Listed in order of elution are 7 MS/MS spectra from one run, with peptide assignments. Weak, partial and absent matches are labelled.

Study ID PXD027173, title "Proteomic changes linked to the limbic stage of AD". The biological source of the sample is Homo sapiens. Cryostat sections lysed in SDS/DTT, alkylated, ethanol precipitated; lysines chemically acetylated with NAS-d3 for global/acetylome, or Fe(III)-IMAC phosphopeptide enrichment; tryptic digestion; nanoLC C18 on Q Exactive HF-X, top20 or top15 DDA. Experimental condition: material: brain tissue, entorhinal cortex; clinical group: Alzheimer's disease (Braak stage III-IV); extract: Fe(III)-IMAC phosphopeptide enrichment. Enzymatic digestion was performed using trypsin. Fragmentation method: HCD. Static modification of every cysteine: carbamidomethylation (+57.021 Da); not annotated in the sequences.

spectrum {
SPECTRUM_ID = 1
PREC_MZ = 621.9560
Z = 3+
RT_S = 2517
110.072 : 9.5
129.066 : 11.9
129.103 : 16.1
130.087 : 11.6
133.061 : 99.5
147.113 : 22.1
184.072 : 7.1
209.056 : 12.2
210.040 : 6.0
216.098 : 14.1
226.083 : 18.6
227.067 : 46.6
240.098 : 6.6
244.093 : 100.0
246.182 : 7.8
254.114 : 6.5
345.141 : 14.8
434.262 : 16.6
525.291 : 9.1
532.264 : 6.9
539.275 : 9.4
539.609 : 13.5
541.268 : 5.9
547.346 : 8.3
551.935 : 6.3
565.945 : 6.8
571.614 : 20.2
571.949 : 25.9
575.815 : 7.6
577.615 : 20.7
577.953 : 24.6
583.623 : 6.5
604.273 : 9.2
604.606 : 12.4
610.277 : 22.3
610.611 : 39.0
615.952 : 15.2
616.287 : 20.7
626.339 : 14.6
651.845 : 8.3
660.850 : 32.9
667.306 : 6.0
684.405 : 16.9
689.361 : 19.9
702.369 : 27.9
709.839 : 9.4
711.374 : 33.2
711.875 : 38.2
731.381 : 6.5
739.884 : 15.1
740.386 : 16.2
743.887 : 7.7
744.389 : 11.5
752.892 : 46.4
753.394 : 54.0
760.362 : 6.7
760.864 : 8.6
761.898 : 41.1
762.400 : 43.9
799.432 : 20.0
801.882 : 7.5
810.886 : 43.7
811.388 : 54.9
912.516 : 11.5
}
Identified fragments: 147.11 [y1 +K] | 246.18 [y2 +V] | 434.26 [y4 +ST] | 547.35 [y5 +I] | 684.41 [y6 +H] | 799.43 [y7 +N(+0.98)] | 912.52 [y8 +I] | 525.29 [y9++ +H] | 575.82 [y10++ +T] | 626.34 [y11++ +T] | 760.36 [y13++ +T(+79.97)S] | 810.89 [y14++ +T] | 244.09 [b2 +DQ] | 345.14 [b3 +T] | 129.10 [y1-H2O] | 130.09 [y1-NH3] | 660.85 [y12-H2O++] | 711.37 [y13-H3PO4++] | 761.90 [y14-H3PO4++] | 801.88 [y14-H2O++] | 226.08 [b2-H2O] | 227.07 [b2-NH3] | 610.28 [b11-H3PO4++] | 216.10 [a2] | 615.95 [p-H2O+++] | 110.07 [immonium H] | 616.29 [p-H2O+++ 13C] | 711.88 [y13-H3PO4++ 13C] | 760.86 [y13++ 13C] | 762.40 [y14-H3PO4++ 13C] | 811.39 [y14++ 13C]
Assignment: DQTT(+79.97)STTHIN(+0.98)HISTVK - 90%
Formula: C74H123N22O32P | Theoretical neutral mass: 1862.8411 Da | From protein: Protein FAM171B (FAM171B, Q6P995) | Protein positions: 401-416

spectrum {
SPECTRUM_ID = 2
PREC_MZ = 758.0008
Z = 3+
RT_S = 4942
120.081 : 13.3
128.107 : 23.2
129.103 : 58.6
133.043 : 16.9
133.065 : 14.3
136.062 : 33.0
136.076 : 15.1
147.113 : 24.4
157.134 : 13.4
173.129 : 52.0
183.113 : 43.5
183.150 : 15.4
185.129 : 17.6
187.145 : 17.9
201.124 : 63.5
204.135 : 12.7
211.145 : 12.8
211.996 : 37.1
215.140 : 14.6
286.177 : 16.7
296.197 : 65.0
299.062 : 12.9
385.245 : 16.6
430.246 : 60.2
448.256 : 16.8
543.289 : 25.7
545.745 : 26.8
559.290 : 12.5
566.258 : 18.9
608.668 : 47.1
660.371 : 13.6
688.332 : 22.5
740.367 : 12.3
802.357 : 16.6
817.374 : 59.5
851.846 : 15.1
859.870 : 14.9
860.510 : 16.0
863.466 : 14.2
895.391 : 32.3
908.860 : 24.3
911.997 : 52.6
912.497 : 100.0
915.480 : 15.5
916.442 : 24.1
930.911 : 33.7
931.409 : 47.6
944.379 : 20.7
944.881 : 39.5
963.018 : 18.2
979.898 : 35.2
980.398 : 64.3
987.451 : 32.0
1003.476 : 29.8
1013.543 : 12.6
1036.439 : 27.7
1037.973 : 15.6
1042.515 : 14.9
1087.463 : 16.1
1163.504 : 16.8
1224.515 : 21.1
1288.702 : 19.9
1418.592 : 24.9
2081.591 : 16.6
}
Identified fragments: 147.11 [y1 +K] | 430.25 [y3 +PW] | 559.29 [y4 +E] | 688.33 [y5 +E] | 817.37 [y6 +E] | 916.44 [y7 +V] | 1003.48 [y8 +S] | 1163.50 [y9 +C] | 908.86 [y15++] | 944.38 [y16++ +A] | 979.90 [y17++ +A] | 1036.44 [y18++ +L] | 201.12 [b2 +VT] | 385.25 [b4 +LA] | 129.10 [y1-H2O] | 1418.59 [y12-H3PO4] | 802.36 [y14-H3PO4++] | 859.87 [y15-H3PO4++] | 895.39 [y16-H3PO4++] | 930.91 [y17-H3PO4++] | 987.45 [y18-H3PO4++] | 1037.97 [y19-H3PO4++] | 183.11 [b2-H2O] | 296.20 [b3-H2O] | 173.13 [a2] | 157.13 [int(LA-CO)] | 185.13 [int(LA)] | 187.15 [int(TL-CO)] | 215.14 [int(TL)] | 286.18 [int(TLA)] | 133.04 [immonium C(cam)] | 931.41 [y17-H3PO4++ 13C] | 944.88 [y16++ 13C] | 980.40 [y17++ 13C]
Assignment: VTLAAN(+0.98)GKS(+79.97)ADCSVEEEPWK - 90%
Formula: C93H147N24O38PS | Theoretical neutral mass: 2270.9766 Da | From protein: Excitatory amino acid transporter 2 (SLC1A2, P43004) | Protein positions: 552-571

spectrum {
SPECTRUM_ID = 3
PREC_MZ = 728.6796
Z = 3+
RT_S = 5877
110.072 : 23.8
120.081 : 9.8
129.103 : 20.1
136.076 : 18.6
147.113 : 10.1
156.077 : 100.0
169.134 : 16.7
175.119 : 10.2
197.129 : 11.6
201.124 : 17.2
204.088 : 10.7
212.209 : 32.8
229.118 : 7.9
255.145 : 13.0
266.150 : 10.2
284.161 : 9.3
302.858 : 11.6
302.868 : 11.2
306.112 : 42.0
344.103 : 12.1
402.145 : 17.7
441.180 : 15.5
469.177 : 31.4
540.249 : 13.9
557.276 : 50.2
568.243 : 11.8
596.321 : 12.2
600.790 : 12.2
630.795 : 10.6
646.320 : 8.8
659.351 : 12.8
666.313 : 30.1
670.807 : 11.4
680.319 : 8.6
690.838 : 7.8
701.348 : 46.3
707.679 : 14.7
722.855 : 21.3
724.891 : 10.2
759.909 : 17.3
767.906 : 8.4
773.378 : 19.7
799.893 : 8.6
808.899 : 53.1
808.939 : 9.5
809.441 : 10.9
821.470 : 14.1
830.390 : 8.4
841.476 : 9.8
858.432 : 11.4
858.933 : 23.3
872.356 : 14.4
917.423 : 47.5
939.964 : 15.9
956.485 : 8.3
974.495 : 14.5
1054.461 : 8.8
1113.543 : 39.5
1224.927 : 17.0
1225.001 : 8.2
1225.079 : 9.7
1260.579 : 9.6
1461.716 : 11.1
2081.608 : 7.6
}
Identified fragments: 156.08 [y1 +H] | 255.15 [y2 +V] | 596.32 [y5 +PLM] | 821.47 [y7 +PK] | 1260.58 [y11] | 630.80 [y11++] | 666.31 [y12++ +A] | 722.86 [y13++ +L] | 773.38 [y14++ +T] | 808.90 [y15++ +A] | 858.43 [y16++ +V] | 939.96 [y17++ +Y] | 306.11 [b3 +TGM(+15.99)] | 469.18 [b4 +Y] | 568.24 [b5 +V] | 759.91 [y15-H3PO4++] | 799.89 [y15-H2O++] | 809.44 [y16-H3PO4++] | 441.18 [a4] | 540.25 [a5] | 110.07 [immonium H] | 136.08 [immonium Y] | 858.93 [y16++ 13C]
Assignment: TGM(+15.99)YVATLAGSQS(+79.97)PKPLMVH - 90% or TGM(+15.99)YVATLAGS(+79.97)QSPKPLMVH - 5%
Positional isomers that this scan does not fully resolve.
Formula: C92H151N24O31PS2 | Theoretical neutral mass: 2183.0156 Da | From protein: Sodium-dependent proline transporter (SLC6A7, Q99884) | Protein positions: 588-607

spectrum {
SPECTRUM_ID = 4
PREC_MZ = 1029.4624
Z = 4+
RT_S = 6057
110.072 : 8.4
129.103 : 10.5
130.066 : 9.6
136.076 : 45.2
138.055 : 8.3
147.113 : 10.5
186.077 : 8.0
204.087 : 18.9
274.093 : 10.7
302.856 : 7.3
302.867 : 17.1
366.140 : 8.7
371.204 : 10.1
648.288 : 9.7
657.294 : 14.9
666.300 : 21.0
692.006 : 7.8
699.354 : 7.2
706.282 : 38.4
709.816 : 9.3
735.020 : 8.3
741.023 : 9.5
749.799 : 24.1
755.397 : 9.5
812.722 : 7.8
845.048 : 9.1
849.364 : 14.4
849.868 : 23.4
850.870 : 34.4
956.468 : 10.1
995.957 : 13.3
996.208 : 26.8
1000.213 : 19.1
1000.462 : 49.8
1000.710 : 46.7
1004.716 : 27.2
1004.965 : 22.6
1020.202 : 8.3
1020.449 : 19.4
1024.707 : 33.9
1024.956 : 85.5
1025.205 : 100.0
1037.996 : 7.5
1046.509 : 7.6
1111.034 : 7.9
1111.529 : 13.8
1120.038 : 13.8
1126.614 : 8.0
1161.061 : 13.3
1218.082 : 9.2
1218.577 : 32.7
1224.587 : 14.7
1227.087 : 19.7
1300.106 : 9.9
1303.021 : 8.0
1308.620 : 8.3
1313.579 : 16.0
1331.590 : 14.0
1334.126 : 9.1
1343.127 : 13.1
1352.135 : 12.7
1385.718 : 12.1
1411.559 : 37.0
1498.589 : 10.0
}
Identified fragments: 147.11 [y1 +K] | 371.20 [y3 +SH] | 1411.56 [y12] | 706.28 [y12++] | 1498.59 [y13 +S] | 749.80 [y13++] | 1303.02 [y23++] | 755.40 [b15++] | 956.47 [b19++] | 1120.04 [b22++ +PTE] | 1227.09 [b24++ +VD] | 1308.62 [b25++ +Y] | 1352.14 [b26++ +S] | 129.10 [y1-H2O] | 1313.58 [y12-H3PO4] | 657.29 [y12-H3PO4++] | 1046.51 [b21-H2O++] | 1111.03 [b22-H2O++] | 1111.53 [b22-NH3++] | 1161.06 [b23-NH3++] | 1218.08 [b24-H2O++] | 1218.58 [b24-NH3++] | 1300.11 [b25-NH3++] | 1343.13 [b26-H2O++] | 1004.72 [p-H3PO4++++] | 1024.71 [p-H2O++++] | 1024.96 [p-NH3++++] | 110.07 [immonium H] | 136.08 [immonium Y] | 1004.97 [p-H3PO4++++ 13C] | 1025.21 [p-NH3++++ 13C]
Assignment: QSPDHPTVGAGVLHITEN(+0.98)GPTEVDYSPSDMQDS(+79.97)SLSHK picked at isotope +1 - 60%

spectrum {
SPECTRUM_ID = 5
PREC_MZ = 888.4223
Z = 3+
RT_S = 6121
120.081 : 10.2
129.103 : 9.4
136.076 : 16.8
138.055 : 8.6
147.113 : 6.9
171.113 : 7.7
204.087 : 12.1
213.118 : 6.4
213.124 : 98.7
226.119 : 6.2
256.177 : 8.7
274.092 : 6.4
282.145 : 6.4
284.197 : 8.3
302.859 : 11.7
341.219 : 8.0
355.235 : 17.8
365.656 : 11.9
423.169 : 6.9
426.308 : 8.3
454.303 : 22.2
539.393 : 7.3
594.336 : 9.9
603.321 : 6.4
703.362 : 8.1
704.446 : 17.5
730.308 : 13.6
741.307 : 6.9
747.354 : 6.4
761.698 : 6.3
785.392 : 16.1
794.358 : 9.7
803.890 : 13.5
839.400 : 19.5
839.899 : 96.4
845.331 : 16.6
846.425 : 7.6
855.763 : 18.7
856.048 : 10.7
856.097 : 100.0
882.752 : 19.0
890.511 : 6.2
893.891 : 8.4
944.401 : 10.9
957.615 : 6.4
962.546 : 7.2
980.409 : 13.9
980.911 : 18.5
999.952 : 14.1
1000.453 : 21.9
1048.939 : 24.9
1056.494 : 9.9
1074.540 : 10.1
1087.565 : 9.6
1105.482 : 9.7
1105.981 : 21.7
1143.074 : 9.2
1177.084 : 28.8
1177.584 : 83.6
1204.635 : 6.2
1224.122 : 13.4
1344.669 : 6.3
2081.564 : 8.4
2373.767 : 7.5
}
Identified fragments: 213.12 [y2 +PP] | 730.31 [y6] | 365.66 [y6++] | 845.33 [y7 +D] | 423.17 [y7++] | 944.40 [y8 +V] | 980.41 [y18++] | 1048.94 [y19++ +H] | 1105.48 [y20++ +I] | 171.11 [b2 +LG] | 284.20 [b3 +I] | 355.24 [b4 +A] | 454.30 [b5 +V] | 704.45 [b7 +IH] | 890.51 [b9 +GE] | 1204.64 [b12 +AQD] | 803.89 [b16++] | 282.15 [y3-H3PO4] | 747.35 [y7-H3PO4] | 846.43 [y8-H3PO4] | 1074.54 [y10-H3PO4] | 999.95 [y19-H3PO4++] | 1056.49 [y20-H3PO4++] | 1177.08 [b23-H3PO4++] | 426.31 [a5] | 855.76 [p-H3PO4+++] | 882.75 [p-NH3+++] | 341.22 [int(GIAV)] | 980.91 [y18++ 13C] | 1000.45 [y19-H3PO4++ 13C] | 1105.98 [y20++ 13C]
Assignment: LGIAVIHGEAQDAESDLVDGRHS(+79.97)PP - 99%
Formula: C110H176N33O42P | Theoretical neutral mass: 2662.2388 Da | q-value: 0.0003 | From protein: Phosphoribosyl pyrophosphate synthase-associated protein 2 (PRPSAP2, O60256) | Protein positions: 205-229

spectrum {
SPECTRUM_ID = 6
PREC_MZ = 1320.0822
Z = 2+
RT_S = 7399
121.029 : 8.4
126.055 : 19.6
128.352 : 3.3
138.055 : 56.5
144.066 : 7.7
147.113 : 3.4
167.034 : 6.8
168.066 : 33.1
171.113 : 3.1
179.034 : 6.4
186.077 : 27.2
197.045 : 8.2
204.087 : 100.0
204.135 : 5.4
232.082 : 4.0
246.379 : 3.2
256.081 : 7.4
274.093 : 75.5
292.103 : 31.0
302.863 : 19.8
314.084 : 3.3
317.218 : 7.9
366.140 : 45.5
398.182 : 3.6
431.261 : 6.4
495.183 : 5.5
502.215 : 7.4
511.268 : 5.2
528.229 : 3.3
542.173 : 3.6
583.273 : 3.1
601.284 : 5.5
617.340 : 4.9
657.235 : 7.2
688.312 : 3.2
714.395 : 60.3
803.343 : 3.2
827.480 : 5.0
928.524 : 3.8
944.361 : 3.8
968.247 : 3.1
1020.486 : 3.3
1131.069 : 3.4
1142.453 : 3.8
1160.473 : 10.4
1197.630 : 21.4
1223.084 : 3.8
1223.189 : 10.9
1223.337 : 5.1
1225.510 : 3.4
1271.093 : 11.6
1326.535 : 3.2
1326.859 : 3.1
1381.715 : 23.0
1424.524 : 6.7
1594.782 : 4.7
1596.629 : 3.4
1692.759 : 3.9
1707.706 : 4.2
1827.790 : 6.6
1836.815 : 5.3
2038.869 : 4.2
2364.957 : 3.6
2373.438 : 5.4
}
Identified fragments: 147.11 [y1 +K] | 204.14 [y2 +G] | 317.22 [y3 +L] | 431.26 [y4 +N] | 617.34 [y5 +W] | 714.40 [y6 +P] | 827.48 [y7 +L] | 928.52 [y8 +T] | 1197.63 [y11 +PGD] | 1381.72 [y13 +PS] | 1692.76 [y16 +S(+79.97)GS] | 1836.82 [y18 +GS] | 2038.87 [y20 +SN(+0.98)] | 171.11 [b2 +AV] | 502.22 [b5 +SED] | 601.28 [b6 +V] | 688.31 [b7 +S] | 803.34 [b8 +N(+0.98)] | 1594.78 [y16-H3PO4] | 1020.49 [y21-H3PO4++] | 583.27 [b6-H2O] | 1160.47 [b13-H3PO4] | 1424.52 [b15-H2O] | 1827.79 [b20-H3PO4] | 1271.09 [p-H3PO4++] | 398.18 [int(PWN)] | 511.27 [int(LPWN)]
Assignment: AVSEDVSN(+0.98)GSS(+79.97)GSPSPGDTLPWNLGK - 90%
Formula: C108H168N29O46P | Theoretical neutral mass: 2638.1436 Da

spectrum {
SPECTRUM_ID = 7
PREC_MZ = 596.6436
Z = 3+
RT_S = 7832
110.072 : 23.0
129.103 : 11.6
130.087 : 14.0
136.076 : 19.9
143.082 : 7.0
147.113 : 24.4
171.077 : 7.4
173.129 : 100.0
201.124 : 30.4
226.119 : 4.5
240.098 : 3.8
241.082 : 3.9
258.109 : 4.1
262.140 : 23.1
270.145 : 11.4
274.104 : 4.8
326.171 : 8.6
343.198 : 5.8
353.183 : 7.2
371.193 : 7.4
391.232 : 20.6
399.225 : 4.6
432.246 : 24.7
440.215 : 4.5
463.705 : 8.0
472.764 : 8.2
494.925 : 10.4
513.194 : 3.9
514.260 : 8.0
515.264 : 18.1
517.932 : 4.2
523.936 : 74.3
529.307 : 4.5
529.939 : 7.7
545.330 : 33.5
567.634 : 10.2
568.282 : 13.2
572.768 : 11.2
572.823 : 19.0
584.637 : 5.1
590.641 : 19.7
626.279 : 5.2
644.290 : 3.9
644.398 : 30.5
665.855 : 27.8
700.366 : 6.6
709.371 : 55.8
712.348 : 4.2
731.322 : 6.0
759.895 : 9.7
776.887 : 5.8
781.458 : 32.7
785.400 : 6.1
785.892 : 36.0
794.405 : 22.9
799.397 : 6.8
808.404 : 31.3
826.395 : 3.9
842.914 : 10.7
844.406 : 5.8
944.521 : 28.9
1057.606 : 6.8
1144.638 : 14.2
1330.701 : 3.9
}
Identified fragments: 147.11 [y1 +K] | 262.14 [y2 +D] | 432.25 [y4 +GL] | 545.33 [y5 +L] | 644.40 [y6 +V] | 781.46 [y7 +H] | 391.23 [y7++] | 944.52 [y8 +Y] | 472.76 [y8++] | 1057.61 [y9 +L] | 529.31 [y9++] | 1144.64 [y10 +S] | 572.82 [y10++] | 1330.70 [y12 +GE] | 665.86 [y12++] | 709.37 [y13++ +S] | 759.90 [y14++ +T] | 794.41 [y15++ +S(-18.01)] | 529.94 [y15+++] | 567.63 [y16+++ +L] | 201.12 [b2 +SL] | 270.15 [b3 +S(-18.01)] | 371.19 [b4 +T] | 644.29 [b7 +SGE] | 731.32 [b8 +S] | 844.41 [b9 +L] | 572.77 [b11++ +YH] | 129.10 [y1-H2O] | 130.09 [y1-NH3] | 700.37 [y13-H2O++] | 785.40 [y15-H2O++] | 785.89 [y15-NH3++] | 353.18 [b4-H2O] | 440.22 [b5-H2O] | 626.28 [b7-H2O] | 826.40 [b9-H2O] | 173.13 [a2] | 343.20 [a4] | 590.64 [p-H2O+++] | 143.08 [int(S(-18.01)T-CO)] | 171.08 [int(S(-18.01)T)] | 240.10 [int(S(-18.01)TS-H2O)] | 258.11 [int(S(-18.01)TS)] | 274.10 [int(SGE)] | 399.23 [int(LGLD)] | 110.07 [immonium H] | 136.08 [immonium Y]
Assignment: SLS(-18.01)TSGESLYHVLGLDK - 85%
Formula: C79H126N20O27 | Theoretical neutral mass: 1786.9101 Da | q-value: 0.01 | From protein: DnaJ homolog subfamily C member 5 (DNAJC5, Q9H3Z4) | Protein positions: 8-24